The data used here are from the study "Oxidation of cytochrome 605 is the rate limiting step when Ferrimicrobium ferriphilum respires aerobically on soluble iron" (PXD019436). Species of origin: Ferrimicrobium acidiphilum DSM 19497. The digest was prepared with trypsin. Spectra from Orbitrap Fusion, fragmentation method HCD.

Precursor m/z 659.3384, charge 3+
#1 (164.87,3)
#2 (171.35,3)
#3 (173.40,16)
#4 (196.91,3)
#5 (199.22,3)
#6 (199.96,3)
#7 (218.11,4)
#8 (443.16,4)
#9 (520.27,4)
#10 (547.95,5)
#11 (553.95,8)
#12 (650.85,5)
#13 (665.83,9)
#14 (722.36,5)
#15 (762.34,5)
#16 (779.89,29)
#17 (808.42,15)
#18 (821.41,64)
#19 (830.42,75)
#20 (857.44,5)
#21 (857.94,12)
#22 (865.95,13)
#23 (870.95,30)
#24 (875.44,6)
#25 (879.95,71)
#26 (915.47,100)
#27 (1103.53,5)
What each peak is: y3 +AAG = 218.11 | b11(2+) = 665.83 | b13(2+) +ID = 779.89 | b14(2+) +T = 830.42 | b15(2+) +V = 879.95 | b16(2+) +A = 915.47 | b14-H2O(2+) = 821.41 | b15-H2O(2+) = 870.95
Rank 1: ILLMHANHREDIDTVAAG, probability 90%
Mass error: -0.6 ppm | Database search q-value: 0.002 | Peptide ends: one end was not made by the enzyme